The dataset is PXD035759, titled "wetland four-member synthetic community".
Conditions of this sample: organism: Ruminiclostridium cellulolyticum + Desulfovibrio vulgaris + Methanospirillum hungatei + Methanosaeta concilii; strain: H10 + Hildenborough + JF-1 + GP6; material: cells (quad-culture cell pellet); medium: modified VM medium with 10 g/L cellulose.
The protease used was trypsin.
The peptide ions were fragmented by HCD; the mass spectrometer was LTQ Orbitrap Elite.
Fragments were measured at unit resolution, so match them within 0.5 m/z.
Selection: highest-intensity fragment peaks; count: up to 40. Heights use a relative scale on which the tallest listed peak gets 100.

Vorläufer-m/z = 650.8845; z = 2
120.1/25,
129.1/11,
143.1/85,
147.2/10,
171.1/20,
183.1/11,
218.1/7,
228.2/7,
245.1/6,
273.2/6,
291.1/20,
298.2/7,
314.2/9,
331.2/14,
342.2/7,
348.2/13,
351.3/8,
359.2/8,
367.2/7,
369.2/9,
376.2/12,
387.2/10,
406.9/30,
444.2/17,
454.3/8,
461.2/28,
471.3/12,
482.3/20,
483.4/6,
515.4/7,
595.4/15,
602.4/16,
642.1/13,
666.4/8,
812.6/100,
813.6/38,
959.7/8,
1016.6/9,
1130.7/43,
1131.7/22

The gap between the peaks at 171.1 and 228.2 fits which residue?
For a gap of 57.1, the match is glycine (G), with residue mass 57.0.

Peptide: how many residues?
14 residues in total.

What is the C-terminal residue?
Lysine [K].

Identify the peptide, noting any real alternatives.
GIGGGFPLSALLAK
Certainty: 0.99
Alternative assignments: none

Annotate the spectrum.
147.2: y1; 218.1: y2; 331.2: y3; 444.2: y4; 515.4: y5; 602.4: y6; 812.6: y8; 406.9: y8^2+; 959.7: y9; 1016.6: y10; 1130.7: y12; 171.1: b2; 228.2: b3; 342.2: b5; 129.1: y1-H2O; 143.1: a2; 461.2: a6; 314.2: a5 or y3-NH3; 471.3: b6-H2O or y9-H2O^2+; 642.1: precursor-H2O^2+; 120.1: F immonium; 813.6: y8 isotope; 1131.7: y12 isotope

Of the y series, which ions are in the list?
y1, y2, y3, y4, y5, y6, y8, y9, y10 and y12.

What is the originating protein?
Aminotransferase class-III (Ccel_1612, B8I2H1, Ruminiclostridium cellulolyticum), residues 258 to 271.